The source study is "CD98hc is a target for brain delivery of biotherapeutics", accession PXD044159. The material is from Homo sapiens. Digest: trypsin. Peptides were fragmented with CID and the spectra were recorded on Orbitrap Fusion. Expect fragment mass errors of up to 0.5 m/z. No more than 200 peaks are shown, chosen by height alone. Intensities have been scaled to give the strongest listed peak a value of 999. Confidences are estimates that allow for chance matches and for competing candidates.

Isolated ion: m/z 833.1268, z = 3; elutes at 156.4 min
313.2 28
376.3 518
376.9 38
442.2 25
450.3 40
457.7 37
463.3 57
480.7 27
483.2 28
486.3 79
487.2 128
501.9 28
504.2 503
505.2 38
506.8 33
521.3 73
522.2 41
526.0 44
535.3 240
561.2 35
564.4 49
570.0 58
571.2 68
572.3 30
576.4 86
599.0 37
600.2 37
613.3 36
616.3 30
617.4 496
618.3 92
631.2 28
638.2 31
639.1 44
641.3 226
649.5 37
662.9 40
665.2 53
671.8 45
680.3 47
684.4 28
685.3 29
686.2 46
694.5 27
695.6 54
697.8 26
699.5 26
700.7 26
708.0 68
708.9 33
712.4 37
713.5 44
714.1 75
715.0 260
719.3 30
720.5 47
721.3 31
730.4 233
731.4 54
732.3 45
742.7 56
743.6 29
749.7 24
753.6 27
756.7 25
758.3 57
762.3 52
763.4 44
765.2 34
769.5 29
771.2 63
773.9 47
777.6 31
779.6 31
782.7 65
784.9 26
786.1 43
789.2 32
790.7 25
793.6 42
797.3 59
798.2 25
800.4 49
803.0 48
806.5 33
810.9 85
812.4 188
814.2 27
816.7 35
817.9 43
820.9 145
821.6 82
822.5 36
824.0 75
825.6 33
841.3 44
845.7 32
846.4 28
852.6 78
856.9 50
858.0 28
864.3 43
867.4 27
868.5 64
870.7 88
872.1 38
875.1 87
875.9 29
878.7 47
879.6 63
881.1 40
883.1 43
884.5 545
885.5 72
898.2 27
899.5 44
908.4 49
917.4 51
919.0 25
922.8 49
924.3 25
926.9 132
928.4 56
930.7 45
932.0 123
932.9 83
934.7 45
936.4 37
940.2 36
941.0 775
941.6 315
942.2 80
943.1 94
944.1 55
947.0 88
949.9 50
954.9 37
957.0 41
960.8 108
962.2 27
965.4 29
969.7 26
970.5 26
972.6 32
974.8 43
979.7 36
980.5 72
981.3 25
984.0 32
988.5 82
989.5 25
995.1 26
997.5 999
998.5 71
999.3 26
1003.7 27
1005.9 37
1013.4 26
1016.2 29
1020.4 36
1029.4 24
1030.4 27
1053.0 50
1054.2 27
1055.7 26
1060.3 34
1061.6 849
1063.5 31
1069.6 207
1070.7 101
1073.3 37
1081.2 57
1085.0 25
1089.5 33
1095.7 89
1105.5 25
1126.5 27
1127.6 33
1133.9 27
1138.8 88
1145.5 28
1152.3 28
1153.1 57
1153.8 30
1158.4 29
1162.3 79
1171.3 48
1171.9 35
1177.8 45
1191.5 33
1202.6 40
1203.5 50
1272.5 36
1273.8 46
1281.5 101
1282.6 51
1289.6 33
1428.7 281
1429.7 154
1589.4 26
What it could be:
  C[Carbamidomethyl]TIQVTHLAQEFPEIIIQK[TMT6plex] [99%]
Modified residues: carbamidomethylation on C1 and a TMT 6/10/11-plex tag on K19
Calculated monoisotopic mass: 2496.3613 Da
Error: -1.1 ppm
Bond coverage: 7 of 18
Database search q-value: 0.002
Protein: Platelet endothelial cell adhesion molecule (PECAM1, P16284)
Organism: Homo sapiens
Order taken from the database: C1-E11, E14-I15
Assigned peaks: 376.3 (y1) | 504.2 (y2) | 617.4 (y3) | 730.4 (y4) | 972.6 (y6) | 1069.6 (y7) | 535.3 (y7²⁺) | 1281.5 (b11) | 641.3 (b11²⁺) | 1428.7 (b12) | 715.0 (b12²⁺) | 884.5 (b15²⁺) | 941.0 (b16²⁺) | 997.5 (b17²⁺) | 1061.6 (b18²⁺) | 932.0 (b16-H2O²⁺) | 988.5 (b17-H2O²⁺) | 812.4 (a7) | 487.2 (y2-NH3 or y6²⁺) | 820.9 (y12-NH3²⁺ or y12-H2O²⁺) | 505.2 (y2+i) | 618.3 (y3+i) | 731.4 (y4+i) | 1070.7 (y7+i) | 1282.6 (b11+i) | 1429.7 (b12+i)